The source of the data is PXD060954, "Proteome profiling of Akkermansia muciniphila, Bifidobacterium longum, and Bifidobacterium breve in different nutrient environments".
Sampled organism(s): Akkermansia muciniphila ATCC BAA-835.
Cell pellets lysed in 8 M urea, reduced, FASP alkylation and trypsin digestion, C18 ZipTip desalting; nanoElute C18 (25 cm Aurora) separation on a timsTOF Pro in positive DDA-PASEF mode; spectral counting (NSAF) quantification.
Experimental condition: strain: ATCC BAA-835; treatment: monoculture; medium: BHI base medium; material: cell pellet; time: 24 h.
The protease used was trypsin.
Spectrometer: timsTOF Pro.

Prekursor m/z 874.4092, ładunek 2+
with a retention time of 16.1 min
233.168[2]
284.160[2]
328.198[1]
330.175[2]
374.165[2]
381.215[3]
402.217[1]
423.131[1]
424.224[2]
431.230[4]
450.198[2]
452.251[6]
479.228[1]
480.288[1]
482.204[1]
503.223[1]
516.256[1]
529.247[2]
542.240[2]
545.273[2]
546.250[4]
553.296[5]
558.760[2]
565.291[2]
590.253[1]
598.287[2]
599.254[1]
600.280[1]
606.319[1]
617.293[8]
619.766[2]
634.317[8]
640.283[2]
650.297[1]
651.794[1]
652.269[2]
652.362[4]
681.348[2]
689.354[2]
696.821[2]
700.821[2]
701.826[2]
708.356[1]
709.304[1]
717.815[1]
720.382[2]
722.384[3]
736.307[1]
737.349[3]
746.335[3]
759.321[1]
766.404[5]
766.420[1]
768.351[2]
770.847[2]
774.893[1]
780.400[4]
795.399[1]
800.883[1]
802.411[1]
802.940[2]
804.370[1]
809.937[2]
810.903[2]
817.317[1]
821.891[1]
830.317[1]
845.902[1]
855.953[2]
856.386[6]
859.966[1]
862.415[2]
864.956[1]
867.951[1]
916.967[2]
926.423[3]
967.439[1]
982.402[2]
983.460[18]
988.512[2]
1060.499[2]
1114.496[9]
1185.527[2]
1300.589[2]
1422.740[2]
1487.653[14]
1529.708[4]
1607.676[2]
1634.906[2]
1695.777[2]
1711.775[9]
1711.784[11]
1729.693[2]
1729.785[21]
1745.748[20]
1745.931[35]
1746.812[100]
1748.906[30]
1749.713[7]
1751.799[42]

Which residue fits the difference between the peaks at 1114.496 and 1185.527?
It works out to 71.031, which fits alanine (A) (residue mass 71.037).

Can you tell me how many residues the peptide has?
Number of residues: 16.

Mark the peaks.
y3 381.22, y4 452.25, y5 553.30, y6 652.36, y7 766.40, y8 926.42, y9 983.46, y10 1114.50, y11 1185.53, y12++ 650.30, y13++ 700.82, y14 1487.65, y15++ 800.88, b6 634.32, b9 982.40, b3-H2O 330.18, b4-H2O 431.23, b5-H2O 545.27, b5-NH3 546.25, b6-NH3 617.29, b8-H2O 804.37, a2 233.17, a6 606.32, internal STNA 374.17

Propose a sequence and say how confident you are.
FLSTNAMGC[Carbamidomethyl]NVTAAYK
Confidence: high, 99%